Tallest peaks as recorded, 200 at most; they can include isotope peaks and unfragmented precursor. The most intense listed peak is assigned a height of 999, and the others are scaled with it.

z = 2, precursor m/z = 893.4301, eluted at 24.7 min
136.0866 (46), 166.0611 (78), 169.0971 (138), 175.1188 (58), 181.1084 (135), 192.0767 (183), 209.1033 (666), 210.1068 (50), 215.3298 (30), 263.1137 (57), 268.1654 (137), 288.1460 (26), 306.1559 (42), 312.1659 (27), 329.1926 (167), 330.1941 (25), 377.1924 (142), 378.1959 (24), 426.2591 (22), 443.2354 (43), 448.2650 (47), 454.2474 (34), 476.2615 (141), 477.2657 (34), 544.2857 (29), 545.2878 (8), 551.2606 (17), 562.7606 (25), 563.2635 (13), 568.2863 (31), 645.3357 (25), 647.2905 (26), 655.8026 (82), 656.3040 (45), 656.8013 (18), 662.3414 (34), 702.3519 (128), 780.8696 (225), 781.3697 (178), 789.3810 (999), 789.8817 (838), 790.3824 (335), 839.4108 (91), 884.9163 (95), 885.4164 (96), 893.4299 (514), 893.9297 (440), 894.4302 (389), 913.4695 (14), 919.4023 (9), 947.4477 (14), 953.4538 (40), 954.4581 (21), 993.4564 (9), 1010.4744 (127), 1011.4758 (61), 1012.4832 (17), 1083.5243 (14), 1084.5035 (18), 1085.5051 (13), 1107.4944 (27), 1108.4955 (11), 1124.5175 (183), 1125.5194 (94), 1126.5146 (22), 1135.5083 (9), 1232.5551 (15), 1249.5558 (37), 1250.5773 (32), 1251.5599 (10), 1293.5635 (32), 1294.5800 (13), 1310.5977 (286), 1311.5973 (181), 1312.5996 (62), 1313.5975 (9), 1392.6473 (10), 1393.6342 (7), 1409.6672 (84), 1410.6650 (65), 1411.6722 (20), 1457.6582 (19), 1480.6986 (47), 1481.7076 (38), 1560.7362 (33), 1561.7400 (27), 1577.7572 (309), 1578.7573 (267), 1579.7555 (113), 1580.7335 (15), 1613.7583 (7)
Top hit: AHPAVWNGNHGTTNPGR, probability 99%
Chemical formula: C76H112N28O23; Matched intensity: 94%; Cleavages seen: 14 of 16; From protein: Chromatin remodeling regulator CECR2 (Cecr2, E9Q2Z1); Location: 758-774; Organism: Mus musculus
Matched peaks: 169.0971 int(PA), 175.1188 y1, 181.1084 a2, 209.1033 b2, 210.1068 b2 isotope, 268.1654 int(PAV), 288.1460 b3-H2O, 306.1559 b3, 312.1659 y3-NH3, 329.1926 y3, 330.1941 y3 isotope, 377.1924 b4, 378.1959 b4 isotope, 443.2354 y4, 448.2650 a5, 454.2474 int(PAVW), 476.2615 b5, 477.2657 b5 isotope, 544.2857 y5, 545.2878 y5 isotope, 562.7606 y11++, 563.2635 y11++ isotope, 568.2863 int(PAVWN), 645.3357 y6, 647.2905 y12-NH3++, 655.8026 y12++, 656.3040 y12++ isotope, 656.8013 y12++ 2nd isotope, 662.3414 b6, 702.3519 y7, 780.8696 y15-NH3++, 781.3697 y15-NH3++ isotope, 789.3810 y15++, 789.8817 y15++ isotope, 790.3824 y15++ 2nd isotope, 839.4108 y8, 884.9163 prec-NH3++, 885.4164 prec-NH3++ isotope, 893.4299 prec++, 893.9297 prec++ isotope, 894.4302 prec++ 2nd isotope, 947.4477 b9, 953.4538 y9, 954.4581 y9 isotope, 993.4564 y10-NH3, 1010.4744 y10, 1011.4758 y10 isotope, 1012.4832 y10 2nd isotope, 1084.5035 b10, 1085.5051 b10 isotope, 1107.4944 y11-NH3, 1108.4955 y11-NH3 isotope, 1124.5175 y11, 1125.5194 y11 isotope, 1126.5146 y11 2nd isotope, 1293.5635 y12-NH3, 1310.5977 y12, 1311.5973 y12 isotope, 1312.5996 y12 2nd isotope, 1313.5975 y12 3rd isotope, 1392.6473 y13-NH3, 1409.6672 y13, 1410.6650 y13 isotope, 1411.6722 y13 2nd isotope, 1457.6582 b14, 1480.6986 y14, 1481.7076 y14 isotope, 1560.7362 y15-NH3, 1561.7400 y15-NH3 isotope, 1577.7572 y15, 1578.7573 y15 isotope, 1579.7555 y15 2nd isotope

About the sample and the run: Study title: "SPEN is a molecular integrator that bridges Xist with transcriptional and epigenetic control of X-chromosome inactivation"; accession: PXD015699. The sample under study is from Mus musculus. The sample: material: nuclear extract; extract: GFP-trap immunoprecipitate. enzyme=trypsin. The mass spectrometer used was Q Exactive HF-X, with HCD as the fragmentation method.